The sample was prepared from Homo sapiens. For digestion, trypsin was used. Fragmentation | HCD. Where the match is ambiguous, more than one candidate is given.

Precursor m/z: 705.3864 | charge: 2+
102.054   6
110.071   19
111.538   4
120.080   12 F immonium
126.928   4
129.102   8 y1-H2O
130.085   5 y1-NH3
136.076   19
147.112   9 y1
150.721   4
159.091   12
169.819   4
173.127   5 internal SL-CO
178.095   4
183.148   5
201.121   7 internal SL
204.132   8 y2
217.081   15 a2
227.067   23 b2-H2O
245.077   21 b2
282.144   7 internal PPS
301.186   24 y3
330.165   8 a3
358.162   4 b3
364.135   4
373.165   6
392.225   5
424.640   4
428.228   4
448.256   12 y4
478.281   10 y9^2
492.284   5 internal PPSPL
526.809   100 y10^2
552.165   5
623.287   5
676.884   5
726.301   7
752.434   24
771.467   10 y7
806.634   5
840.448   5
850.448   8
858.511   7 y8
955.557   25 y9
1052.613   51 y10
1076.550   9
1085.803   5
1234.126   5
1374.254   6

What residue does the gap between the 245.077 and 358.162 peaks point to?
The interval measures 113.085 and matches leucine or isoleucine (L/I), residue mass 113.084.

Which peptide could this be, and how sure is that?
(+42.01)-DSLPPSPLLFPGK [0.99]

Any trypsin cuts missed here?
None.

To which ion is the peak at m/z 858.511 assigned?
The annotation at m/z 858.511 is y8, which stands for the last 8 residues (SPLLFPGK), charge 1+.